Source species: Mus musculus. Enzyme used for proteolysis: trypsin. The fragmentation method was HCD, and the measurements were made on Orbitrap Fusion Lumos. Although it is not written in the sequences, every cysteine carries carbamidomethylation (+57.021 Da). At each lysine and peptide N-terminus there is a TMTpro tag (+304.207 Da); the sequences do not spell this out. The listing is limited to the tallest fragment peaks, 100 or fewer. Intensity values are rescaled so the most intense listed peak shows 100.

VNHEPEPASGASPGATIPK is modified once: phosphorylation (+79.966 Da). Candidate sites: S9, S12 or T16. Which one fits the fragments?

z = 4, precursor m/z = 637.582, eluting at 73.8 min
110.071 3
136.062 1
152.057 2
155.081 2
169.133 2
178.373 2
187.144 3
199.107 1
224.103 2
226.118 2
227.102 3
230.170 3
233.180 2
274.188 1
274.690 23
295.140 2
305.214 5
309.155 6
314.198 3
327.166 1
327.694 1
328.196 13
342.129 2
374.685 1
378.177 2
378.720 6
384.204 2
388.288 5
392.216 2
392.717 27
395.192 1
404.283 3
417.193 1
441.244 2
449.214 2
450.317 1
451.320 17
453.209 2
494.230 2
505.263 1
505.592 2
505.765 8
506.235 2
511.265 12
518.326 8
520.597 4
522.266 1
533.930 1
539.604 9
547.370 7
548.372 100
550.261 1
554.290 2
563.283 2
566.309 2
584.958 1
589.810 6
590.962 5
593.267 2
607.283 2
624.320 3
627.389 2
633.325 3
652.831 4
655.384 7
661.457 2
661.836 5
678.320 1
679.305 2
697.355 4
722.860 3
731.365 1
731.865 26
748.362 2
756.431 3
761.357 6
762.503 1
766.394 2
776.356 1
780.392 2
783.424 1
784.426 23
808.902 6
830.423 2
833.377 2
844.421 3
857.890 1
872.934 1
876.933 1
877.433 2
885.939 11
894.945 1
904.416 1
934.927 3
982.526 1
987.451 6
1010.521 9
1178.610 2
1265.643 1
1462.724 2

Agreement with b10²⁺ at 661.836, b11²⁺ at 697.355 and b9 at 1265.643 is found for S12 but not for S9. The ions y4 at 762.503 and b14²⁺ at 857.890 fit S12 and not T16. The modification is on S12: VNHEPEPASGAS[Phospho]PGATIPK.

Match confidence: near certain, 98%
Ion assignments: 451.320 = y1 | 548.372 = y2 | 274.690 = y2²⁺ | 661.457 = y3 | 762.503 = y4 | 404.283 = b1 | 518.326 = b2 | 655.384 = b3 | 328.196 = b3²⁺ | 784.426 = b4 | 392.717 = b4²⁺ | 441.244 = b5²⁺ | 1010.521 = b6 | 505.765 = b6²⁺ | 554.290 = b7²⁺ | 1178.610 = b8 | 589.810 = b8²⁺ | 1265.643 = b9 | 633.325 = b9²⁺ | 661.836 = b10²⁺ | 697.355 = b11²⁺ | 857.890 = b14²⁺ | 384.204 = b4-NH3²⁺ | 624.320 = b9-H2O²⁺ | 652.831 = b10-H2O²⁺ | 1462.724 = b12-H3PO4 | 731.865 = b12-H3PO4²⁺ | 780.392 = b13-H3PO4²⁺ | 808.902 = b14-H3PO4²⁺ | 844.421 = b15-H3PO4²⁺ | 894.945 = b16-H3PO4²⁺ | 934.927 = b16-H2O²⁺ | 627.389 = a3 | 756.431 = a4 | 982.526 = a6 | 155.081 = internal PG | 199.107 = internal EP-CO | 226.118 = internal PGA | 227.102 = internal EP | 327.166 = internal PGAT | 395.192 = internal PEPA | 110.071 = immonium H | 305.214 = cleaved tag